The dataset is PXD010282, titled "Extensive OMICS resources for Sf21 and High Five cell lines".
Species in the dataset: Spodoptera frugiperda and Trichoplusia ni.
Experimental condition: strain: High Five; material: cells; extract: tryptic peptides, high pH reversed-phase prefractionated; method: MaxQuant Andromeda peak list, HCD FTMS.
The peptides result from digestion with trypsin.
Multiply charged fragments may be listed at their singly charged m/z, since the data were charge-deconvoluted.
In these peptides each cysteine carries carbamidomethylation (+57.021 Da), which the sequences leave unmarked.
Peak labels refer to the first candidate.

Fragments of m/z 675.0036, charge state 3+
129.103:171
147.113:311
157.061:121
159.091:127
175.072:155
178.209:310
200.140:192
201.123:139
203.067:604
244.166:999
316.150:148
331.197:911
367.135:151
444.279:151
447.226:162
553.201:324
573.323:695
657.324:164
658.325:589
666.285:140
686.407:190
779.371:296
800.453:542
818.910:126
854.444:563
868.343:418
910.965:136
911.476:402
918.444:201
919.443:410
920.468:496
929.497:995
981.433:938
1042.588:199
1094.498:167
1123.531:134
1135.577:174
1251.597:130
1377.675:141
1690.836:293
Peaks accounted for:
* 244.166 = y2
* 929.497 = y8
* 981.433 = b9
* 331.197 = y3
* 573.323 = y5
* 203.067 = b2
* 854.444 = y15(2+)
* 800.453 = y7
* 868.343 = b8
* 911.476 = y8-18
* 147.113 = y1
* 1690.836 = y15-17
* 1042.588 = y9
* 686.407 = y6
* 129.103 = y1-18
* 1094.498 = b10
* 175.072 = a2
* 444.279 = y4
* 367.135 = int. DNH
* 316.150 = b3
* 201.123 = int. IS
* 910.965 = y16(2+)
* 818.910 = y14(2+)
Putative IDs:
  SDIADNHDLIENIEISPK - 99%
Modifications: none
Theoretical neutral mass: 2021.9906 Da
Precursor mass error: -0.8 ppm
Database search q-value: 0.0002